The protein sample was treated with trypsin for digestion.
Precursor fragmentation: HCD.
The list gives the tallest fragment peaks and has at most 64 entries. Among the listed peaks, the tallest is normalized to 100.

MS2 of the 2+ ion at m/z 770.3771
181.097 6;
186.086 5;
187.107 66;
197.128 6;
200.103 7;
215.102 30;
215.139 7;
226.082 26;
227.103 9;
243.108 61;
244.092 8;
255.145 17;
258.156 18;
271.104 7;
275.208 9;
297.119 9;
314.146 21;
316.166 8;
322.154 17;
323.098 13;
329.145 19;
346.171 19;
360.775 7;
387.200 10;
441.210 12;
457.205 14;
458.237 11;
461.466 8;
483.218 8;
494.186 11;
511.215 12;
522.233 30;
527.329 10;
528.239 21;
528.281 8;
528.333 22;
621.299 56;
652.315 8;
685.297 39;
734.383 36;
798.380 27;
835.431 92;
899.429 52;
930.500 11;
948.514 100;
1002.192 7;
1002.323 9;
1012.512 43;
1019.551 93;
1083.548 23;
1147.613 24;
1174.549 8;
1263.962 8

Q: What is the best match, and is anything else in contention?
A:
* DVNQALTLYAEM(ox)R - confident, 99%

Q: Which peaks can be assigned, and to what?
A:
187.107  a2
215.102  b2
258.156  y2-CH4SO
314.146  internal NQA
322.154  y2
329.145  b3
387.200  y3-CH4SO
441.210  y7-H2O^2
457.205  b4
458.237  y4-CH4SO
511.215  b5-NH3
522.233  y4
528.239  b5
621.299  y5-CH4SO
685.297  y5
734.383  y6-CH4SO
798.380  y6
835.431  y7-CH4SO
899.429  y7
948.514  y8-CH4SO
1012.512  y8
1019.551  y9-CH4SO
1083.548  y9
1147.613  y10-CH4SO